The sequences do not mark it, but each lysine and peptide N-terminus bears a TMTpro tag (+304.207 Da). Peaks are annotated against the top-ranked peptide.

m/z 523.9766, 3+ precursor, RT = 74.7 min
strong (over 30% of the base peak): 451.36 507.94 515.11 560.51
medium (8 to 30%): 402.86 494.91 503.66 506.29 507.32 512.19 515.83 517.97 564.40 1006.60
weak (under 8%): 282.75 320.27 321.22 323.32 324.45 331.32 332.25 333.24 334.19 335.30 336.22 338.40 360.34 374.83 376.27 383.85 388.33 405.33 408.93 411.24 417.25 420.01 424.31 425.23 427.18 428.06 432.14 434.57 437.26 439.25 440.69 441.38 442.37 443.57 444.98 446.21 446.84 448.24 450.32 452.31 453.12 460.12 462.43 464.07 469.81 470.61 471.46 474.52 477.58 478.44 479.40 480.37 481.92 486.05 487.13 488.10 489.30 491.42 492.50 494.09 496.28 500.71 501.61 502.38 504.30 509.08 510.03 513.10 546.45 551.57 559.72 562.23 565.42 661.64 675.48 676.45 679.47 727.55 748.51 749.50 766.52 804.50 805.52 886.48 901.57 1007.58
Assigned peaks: [(376.27, "b1+"), (402.86, "b4++"), (451.36, "y1+"), (452.31, "y1+ M+1"), (494.91, "b6-H2O++"), (503.66, "b6++"), (517.97, "precursor-H2O+++"), (560.51, "b7++"), (564.40, "y2+"), (565.42, "y2+ M+1"), (675.48, "b3+"), (676.45, "b3+ M+1"), (679.47, "y3+"), (766.52, "y4+"), (804.50, "b4+"), (805.52, "b4+ M+1"), (1006.60, "b6+"), (1007.58, "b6+ M+1")]
Likeliest peptide: AWIESDLK
Confidence in the match: 99%
Modified residues: only the fixed ones
Error: +1.3 ppm
Intensity explained: 42%
Protein: Large ribosomal subunit protein eL14 (Q5U0W4)
Neutral mass: 1568.908 Da
Order not fixed by the main ion series: W2-I3

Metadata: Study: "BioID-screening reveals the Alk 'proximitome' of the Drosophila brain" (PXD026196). The sample was obtained from Drosophila melanogaster. The study maps proteins in proximity to the receptor tyrosine kinase Alk in the Drosophila larval brain by in vivo proximity labelling with BirA*, TurboID and miniTurbo fused to endogenous Alk via CRISPR/Cas9 knock-in. Biotinylated proteins were enriched on streptavidin and quantified by multiplexed TMTpro LC-MS/MS against control brains. Recorded for this sample: material: larval brain; extract: streptavidin pull-down of biotinylated proteins. Enzymatic digestion was performed using trypsin. Recorded with CID fragmentation (instrument: Orbitrap Fusion Lumos). Fragment m/z values are accurate only to about 0.5.